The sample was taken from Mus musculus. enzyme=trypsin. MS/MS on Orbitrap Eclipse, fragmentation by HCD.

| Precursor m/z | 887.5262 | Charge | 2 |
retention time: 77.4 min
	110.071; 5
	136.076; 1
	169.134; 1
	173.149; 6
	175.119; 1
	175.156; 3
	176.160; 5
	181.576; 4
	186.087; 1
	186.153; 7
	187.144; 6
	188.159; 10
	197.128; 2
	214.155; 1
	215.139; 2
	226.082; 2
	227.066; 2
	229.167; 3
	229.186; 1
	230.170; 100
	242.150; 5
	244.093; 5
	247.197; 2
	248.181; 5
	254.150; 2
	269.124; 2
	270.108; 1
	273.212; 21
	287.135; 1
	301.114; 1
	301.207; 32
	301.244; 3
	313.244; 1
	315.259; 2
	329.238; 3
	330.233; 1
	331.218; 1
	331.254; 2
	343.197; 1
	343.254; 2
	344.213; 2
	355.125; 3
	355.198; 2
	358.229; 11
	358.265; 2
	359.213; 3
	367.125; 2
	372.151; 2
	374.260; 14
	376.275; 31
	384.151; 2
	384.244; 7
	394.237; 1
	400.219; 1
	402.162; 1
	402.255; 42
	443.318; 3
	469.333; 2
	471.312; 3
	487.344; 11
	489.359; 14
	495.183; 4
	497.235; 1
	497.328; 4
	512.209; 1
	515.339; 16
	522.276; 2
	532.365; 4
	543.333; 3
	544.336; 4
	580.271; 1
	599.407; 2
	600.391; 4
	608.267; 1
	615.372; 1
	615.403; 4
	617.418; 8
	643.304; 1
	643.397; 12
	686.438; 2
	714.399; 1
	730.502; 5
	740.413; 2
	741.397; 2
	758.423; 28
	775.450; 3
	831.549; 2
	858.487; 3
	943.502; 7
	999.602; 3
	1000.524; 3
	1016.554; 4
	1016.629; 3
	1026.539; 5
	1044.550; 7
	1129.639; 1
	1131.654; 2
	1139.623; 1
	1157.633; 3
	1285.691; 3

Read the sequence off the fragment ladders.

Given a precursor m/z of 887.5262 and a charge of 2+, the neutral mass equals 1773.038 Da.

With water plus a proton (19.018) as the starting point, the y ladder from the C-terminus reads:
y1 376.275: +357.257 = K(+229.16)
y2 489.359: +113.084 = L/I
y3 617.418: +128.059 = Q
y4 730.502: +113.084 = L/I
y5 831.549: +101.047 = T
y7 1016.629: +185.080 = a gap, perhaps A + N, or G + Q
y8 1131.654: +115.025 = D
Step from the last y ion to MH+: 642.39 = an unassigned stretch

From a start of one proton (1.007), the b ions read from the N-terminal end:
b1 301.207: +300.200 = A with the terminal +229.16
b2 402.255: +101.048 = T
b3 515.339: +113.084 = L/I
b4 643.397: +128.058 = Q
b5 758.423: +115.026 = D
b7 943.502: +185.079 = a gap, perhaps A + N, or G + Q
b8 1044.550: +101.048 = T
b9 1157.633: +113.083 = L/I
b10 1285.691: +128.058 = Q
The whole peptide (MH+ - H2O) lies 470.34 above the last b ion, matching a gap, perhaps K(+229.16) + L/I

Partial sequence: (tmt)-ATLQD{185.079}TLQLK(tmt). Each L may be isoleucine.

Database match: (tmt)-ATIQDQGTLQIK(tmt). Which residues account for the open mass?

185.079: QG, 185.080 by calculation
Whole peptide: calculated 1773.040 Da, measured 1773.038.

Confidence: confident
Fragment annotation: 186.09 (internal-QG), 187.14 (internal-TI-CO), 197.13 (internal-TI-H2O), 214.16 (internal-IQ-CO), 215.14 (internal-TI), 230.17 (whole tag), 242.15 (internal-IQ), 244.09 (internal-QD), 269.12 (internal-QGT-H2O), 273.21 (a1), 287.14 (internal-QGT), 301.11 (internal-DQG), 301.21 (b1), 343.20 (internal-TIQ), 358.27 (y1-H2O), 372.15 (internal-QDQ), 374.26 (a2), 376.28 (y1), 384.24 (b2-H2O), 400.22 (internal-QGTL), 402.16 (internal-DQGT), 402.26 (b2), 487.34 (a3), 489.36 (y2), 497.33 (b3-H2O), 515.34 (b3), 599.41 (y3-H2O), 600.39 (y3-NH3), 615.40 (a4), 617.42 (y3), 643.40 (b4), 730.50 (y4), 740.41 (b5-H2O), 741.40 (b5-NH3), 758.42 (b5), 831.55 (y5), 943.50 (b7), 999.60 (y7-NH3), 1016.55 (a8), 1016.63 (y7), 1026.54 (b8-H2O), 1044.55 (b8), 1129.64 (a9), 1131.65 (y8), 1139.62 (b9-H2O), 1157.63 (b9), 1285.69 (b10)